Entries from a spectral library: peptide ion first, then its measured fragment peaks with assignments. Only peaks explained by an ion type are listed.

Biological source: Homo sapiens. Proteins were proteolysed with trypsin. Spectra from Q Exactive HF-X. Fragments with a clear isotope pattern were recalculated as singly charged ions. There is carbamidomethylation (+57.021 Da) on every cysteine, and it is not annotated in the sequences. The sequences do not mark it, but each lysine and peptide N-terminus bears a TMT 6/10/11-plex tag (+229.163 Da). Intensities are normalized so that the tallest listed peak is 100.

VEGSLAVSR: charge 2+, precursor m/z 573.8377
MZ = 102.05 i = 2 ion = immonium E
MZ = 112.09 i = 6 ion = immonium R-NH3
MZ = 158.09 i = 8 ion = y1-NH3
MZ = 175.12 i = 30 ion = y1
MZ = 230.17 i = 63 ion = whole tag
MZ = 245.12 i = 9 ion = y2-NH3
MZ = 254.15 i = 3 ion = internal-SLA-H2O
MZ = 262.15 i = 3 ion = y2
MZ = 272.16 i = 2 ion = internal-SLA
MZ = 301.24 i = 18 ion = a1
MZ = 329.24 i = 17 ion = b1
MZ = 487.31 i = 2 ion = a3
MZ = 584.33 i = 2 ion = b4-H2O
MZ = 602.34 i = 8 ion = b4
MZ = 715.42 i = 11 ion = b5
MZ = 758.46 i = 2 ion = a6
MZ = 786.46 i = 18 ion = b6
MZ = 800.43 i = 2 ion = y8-H2O
MZ = 801.41 i = 3 ion = y8-NH3
MZ = 818.44 i = 22 ion = y8
MZ = 885.52 i = 4 ion = b7
MZ = 1146.67 i = 100 ion = p
Confidence in the match: 99%

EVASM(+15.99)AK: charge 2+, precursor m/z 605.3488
MZ = 230.17 i = 100 ion = whole tag
MZ = 331.22 i = 20 ion = a1
MZ = 359.21 i = 55 ion = b1
MZ = 376.28 i = 34 ion = y1
MZ = 430.29 i = 42 ion = a2
MZ = 447.31 i = 17 ion = y2
MZ = 458.28 i = 28 ion = b2
MZ = 529.32 i = 24 ion = b3
MZ = 530.35 i = 9 ion = y3-CH4SO
MZ = 588.36 i = 19 ion = a4
MZ = 616.35 i = 14 ion = b4
MZ = 617.38 i = 18 ion = y4-CH4SO
MZ = 681.38 i = 5 ion = y4
MZ = 688.42 i = 28 ion = y5-CH4SO
MZ = 699.39 i = 7 ion = b5-CH4SO
MZ = 770.42 i = 13 ion = b6-CH4SO
MZ = 787.49 i = 21 ion = y6-CH4SO
MZ = 1209.69 i = 46 ion = p
Confidence in the match: 99%

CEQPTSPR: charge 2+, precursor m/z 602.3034
MZ = 112.09 i = 2 ion = immonium R-NH3
MZ = 158.09 i = 2 ion = y1-NH3
MZ = 175.12 i = 7 ion = y1
MZ = 230.17 i = 7 ion = whole tag
MZ = 255.15 i = 16 ion = y2-NH3
MZ = 272.17 i = 5 ion = y2
MZ = 342.18 i = 4 ion = y3-NH3
MZ = 359.20 i = 2 ion = y3
MZ = 362.21 i = 3 ion = a1
MZ = 390.20 i = 6 ion = b1
MZ = 491.25 i = 3 ion = a2
MZ = 519.24 i = 9 ion = b2
MZ = 540.28 i = 2 ion = y5-NH3
MZ = 619.31 i = 4 ion = a3
MZ = 647.30 i = 20 ion = b3
MZ = 668.34 i = 1 ion = y6-NH3
MZ = 685.36 i = 7 ion = y6
MZ = 744.36 i = 1 ion = b4
MZ = 814.41 i = 4 ion = y7
MZ = 817.41 i = 2 ion = a5
MZ = 827.39 i = 1 ion = b5-H2O
MZ = 845.40 i = 4 ion = b5
MZ = 904.44 i = 2 ion = a6
MZ = 914.42 i = 2 ion = b6-H2O
MZ = 932.44 i = 5 ion = b6
MZ = 1203.60 i = 100 ion = p
Confidence in the match: 99%